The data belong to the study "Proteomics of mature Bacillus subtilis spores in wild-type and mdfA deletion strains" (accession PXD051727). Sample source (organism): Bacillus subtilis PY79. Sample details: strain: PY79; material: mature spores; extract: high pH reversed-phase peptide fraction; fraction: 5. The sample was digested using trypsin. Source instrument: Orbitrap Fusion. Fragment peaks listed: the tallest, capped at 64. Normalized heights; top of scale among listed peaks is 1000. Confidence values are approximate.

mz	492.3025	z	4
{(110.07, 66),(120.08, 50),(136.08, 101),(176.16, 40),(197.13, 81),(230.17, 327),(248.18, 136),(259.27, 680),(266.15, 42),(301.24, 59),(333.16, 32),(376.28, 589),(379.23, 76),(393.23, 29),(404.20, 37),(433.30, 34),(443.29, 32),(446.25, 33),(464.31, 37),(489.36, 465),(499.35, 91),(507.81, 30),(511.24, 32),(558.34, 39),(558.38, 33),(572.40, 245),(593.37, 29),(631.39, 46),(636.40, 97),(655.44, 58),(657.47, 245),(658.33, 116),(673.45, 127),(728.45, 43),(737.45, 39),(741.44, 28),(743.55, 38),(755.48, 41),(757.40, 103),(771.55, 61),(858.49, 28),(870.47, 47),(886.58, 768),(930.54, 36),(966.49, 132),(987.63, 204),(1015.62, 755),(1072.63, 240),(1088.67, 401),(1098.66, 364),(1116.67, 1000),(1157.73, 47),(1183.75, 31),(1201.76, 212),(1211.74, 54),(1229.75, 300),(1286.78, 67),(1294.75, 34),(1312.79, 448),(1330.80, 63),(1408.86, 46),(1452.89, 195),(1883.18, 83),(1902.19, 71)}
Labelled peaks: 376.28 -> y_1 +K(+229.16) | 489.36 -> y_2 +L | 636.40 -> y_3 +M(+15.99) | 737.45 -> y_4 +T | 771.55 -> b_3 +(+229.16)-AK(+229.16)L | 886.58 -> b_4 +D | 1015.62 -> b_5 +E | 1116.67 -> b_6 +T | 1229.75 -> b_7 +L | 1330.80 -> b_8 +T | 572.40 -> y_3-CH4SO | 673.45 -> y_4-CH4SO | 1098.66 -> b_6-H2O | 1211.74 -> b_7-H2O | 1312.79 -> b_8-H2O | 743.55 -> a_3 | 987.63 -> a_5 | 1088.67 -> a_6 | 1201.76 -> a_7 | 230.17 -> cleaved tag
Best match: (+229.16)-AK(+229.16)LDETLTM(+15.99)LK(+229.16)
Estimated confidence: 0.99
Competing matches: nothing close
Formula: C79[13C]12H159N16[15N]3O25S
Intensity explained: 65%
Bonds covered: 8 of 10
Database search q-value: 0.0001
From protein: Putative aminopeptidase YsdC (ysdC, P94521)
Position in protein: 2-12
Order taken from the database: A1-L3